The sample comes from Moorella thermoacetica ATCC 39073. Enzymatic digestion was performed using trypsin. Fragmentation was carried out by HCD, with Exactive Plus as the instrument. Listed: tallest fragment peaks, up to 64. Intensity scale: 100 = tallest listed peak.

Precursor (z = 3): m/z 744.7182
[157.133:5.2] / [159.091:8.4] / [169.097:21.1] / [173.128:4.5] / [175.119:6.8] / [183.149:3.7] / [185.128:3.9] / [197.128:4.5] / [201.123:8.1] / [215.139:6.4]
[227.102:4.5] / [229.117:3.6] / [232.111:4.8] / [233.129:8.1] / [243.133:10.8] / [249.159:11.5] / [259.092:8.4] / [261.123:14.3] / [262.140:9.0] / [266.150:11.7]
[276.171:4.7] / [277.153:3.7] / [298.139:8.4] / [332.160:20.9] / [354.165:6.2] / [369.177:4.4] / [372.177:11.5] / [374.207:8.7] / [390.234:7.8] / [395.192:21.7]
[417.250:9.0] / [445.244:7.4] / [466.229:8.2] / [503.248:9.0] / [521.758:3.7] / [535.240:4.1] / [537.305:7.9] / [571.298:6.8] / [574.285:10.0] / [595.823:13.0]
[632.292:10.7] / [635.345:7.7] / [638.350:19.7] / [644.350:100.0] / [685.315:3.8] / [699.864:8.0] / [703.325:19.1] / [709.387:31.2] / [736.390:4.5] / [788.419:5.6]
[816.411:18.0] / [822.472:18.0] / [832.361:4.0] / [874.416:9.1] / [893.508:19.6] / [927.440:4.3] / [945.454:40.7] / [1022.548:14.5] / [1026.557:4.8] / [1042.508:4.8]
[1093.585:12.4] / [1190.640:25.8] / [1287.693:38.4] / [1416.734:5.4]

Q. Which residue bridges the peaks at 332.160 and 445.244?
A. The spacing comes out at 113.084. That corresponds to leucine or isoleucine (L/I), residue mass 113.084.

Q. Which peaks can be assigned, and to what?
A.
m/z 262.140: y2 +DK
m/z 390.234: y3 +K
m/z 537.305: y4 +F
m/z 638.350: y5 +T
m/z 709.387: y6 +A
m/z 822.472: y7 +L
m/z 893.508: y8 +A
m/z 1022.548: y9 +E
m/z 1093.585: y10 +A
m/z 1190.640: y11 +P
m/z 595.823: y11++
m/z 1287.693: y12 +P
m/z 644.350: y12++
m/z 1416.734: y13 +E
m/z 169.097: b2 +AP
m/z 332.160: b3 +Y
m/z 445.244: b4 +I
m/z 574.285: b5 +E
m/z 703.325: b6 +E
m/z 816.411: b7 +I
m/z 945.454: b8 +E
m/z 1042.508: b9 +P
m/z 635.345: y12-H2O++
m/z 699.864: y13-H2O++
m/z 685.315: b6-H2O
m/z 927.440: b8-H2O
m/z 417.250: a4
m/z 788.419: a7
m/z 157.133: internal AL-CO
m/z 185.128: internal AL
m/z 215.139: internal IE-CO
m/z 227.102: internal EP
m/z 233.129: internal PY-CO
m/z 243.133: internal IE
m/z 249.159: internal YI-CO
m/z 259.092: internal EE
m/z 261.123: internal PY
m/z 266.150: internal PPA
m/z 276.171: internal FK
m/z 277.153: internal YI
m/z 298.139: internal PAE
m/z 354.165: internal IEE-H2O
m/z 369.177: internal PAEA
m/z 372.177: internal IEE
m/z 374.207: internal PYI
m/z 395.192: internal EPPA
m/z 466.229: internal PPAEA
m/z 503.248: internal PYIE
m/z 535.240: internal YIEE
m/z 632.292: internal PYIEE

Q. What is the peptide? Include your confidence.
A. {"APYIEEIEPPAEALATFKDK": "95%"}

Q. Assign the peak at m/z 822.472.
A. The ion y7 accounts for m/z 822.472: the last 7 residues (LATFKDK), charge 1+.

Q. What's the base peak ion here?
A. m/z 644.350 is y12++: the last 12 residues (PPAEALATFKDK), charge 2+.

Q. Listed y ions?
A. y2, y3, y4, y5, y6, y7, y8, y9, y10, y11, y12 and y13.